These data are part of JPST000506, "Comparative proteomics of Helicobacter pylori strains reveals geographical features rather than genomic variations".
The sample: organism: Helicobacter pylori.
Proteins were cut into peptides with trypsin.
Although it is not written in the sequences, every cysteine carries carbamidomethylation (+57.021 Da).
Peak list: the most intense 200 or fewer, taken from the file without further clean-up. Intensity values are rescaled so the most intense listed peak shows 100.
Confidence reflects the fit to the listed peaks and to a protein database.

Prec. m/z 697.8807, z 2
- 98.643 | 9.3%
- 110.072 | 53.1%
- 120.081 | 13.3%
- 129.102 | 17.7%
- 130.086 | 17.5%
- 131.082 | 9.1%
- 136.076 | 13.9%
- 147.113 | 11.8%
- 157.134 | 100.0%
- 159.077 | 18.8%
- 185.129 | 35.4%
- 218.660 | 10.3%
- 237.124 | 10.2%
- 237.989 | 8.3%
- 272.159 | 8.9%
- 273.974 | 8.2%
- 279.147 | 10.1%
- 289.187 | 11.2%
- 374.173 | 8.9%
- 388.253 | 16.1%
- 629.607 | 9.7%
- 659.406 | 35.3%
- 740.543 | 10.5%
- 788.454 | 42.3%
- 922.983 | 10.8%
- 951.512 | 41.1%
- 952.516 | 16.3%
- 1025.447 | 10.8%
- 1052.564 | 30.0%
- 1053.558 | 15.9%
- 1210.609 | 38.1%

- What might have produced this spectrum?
  ALGTTYESAIVAAK - almost certain

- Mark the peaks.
  y1	147.113
y3	289.187
y4	388.253
y7	659.406
y8	788.454
y9	951.512
y10	1052.564
b2	185.129
y1-H2O	129.102
y1-NH3	130.086
y3-NH3	272.159
a2	157.134
internal-GT-CO	131.082
internal-GT	159.077
imm. Y	136.076
y9 iso1	952.516
y10 iso1	1053.558

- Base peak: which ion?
  m/z 157.134 = a2; the first 2 residues (AL), charge 1+, minus CO.

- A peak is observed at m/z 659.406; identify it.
  m/z 659.406: y7, the last 7 residues (SAIVAAK), charge 1+.